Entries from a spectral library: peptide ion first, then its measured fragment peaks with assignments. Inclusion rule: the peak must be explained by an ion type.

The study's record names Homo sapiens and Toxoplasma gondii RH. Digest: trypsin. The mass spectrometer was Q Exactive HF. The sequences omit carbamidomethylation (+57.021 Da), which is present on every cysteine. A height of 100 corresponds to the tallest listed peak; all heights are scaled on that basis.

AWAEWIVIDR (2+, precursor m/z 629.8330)
159.092 4 imm. W
175.119 5 y1
230.130 5 a2
258.124 7 b2
329.160 3 b3
387.165 4 int WAE
403.232 4 y3
458.203 2 b4
500.251 3 int AEWI
502.299 12 y4
615.385 15 y5
801.463 39 y6
912.486 3 y7-H2O
930.504 44 y7
1001.545 100 y8
Confidence in the match: 0.99

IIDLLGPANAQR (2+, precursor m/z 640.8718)
175.120 2 y1
199.181 7 a2
201.124 2 int ID-CO
227.176 4 b2
229.119 3 int ID
342.203 26 b3
399.225 2 int DLLG
427.292 4 a4
455.290 5 b4
656.348 27 y6
696.345 6 y7-NH3
713.370 100 y7
826.455 53 y8
939.540 18 y9
1054.558 70 y10
Confidence in the match: 0.99

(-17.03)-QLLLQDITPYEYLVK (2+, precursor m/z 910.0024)
338.209 24 b3
357.177 15 int LQD
390.166 20 int PYE
423.299 10 a4
451.292 11 b4
522.331 14 y4
553.230 22 int PYEY
651.370 8 y5
666.311 35 int PYEYL
676.378 6 b6-H2O
694.369 8 b6
765.384 15 int PYEYLV
1012.532 100 y8
1125.621 36 y9
1240.658 79 y10
1351.660 40 y11-NH3
Confidence in the match: 0.99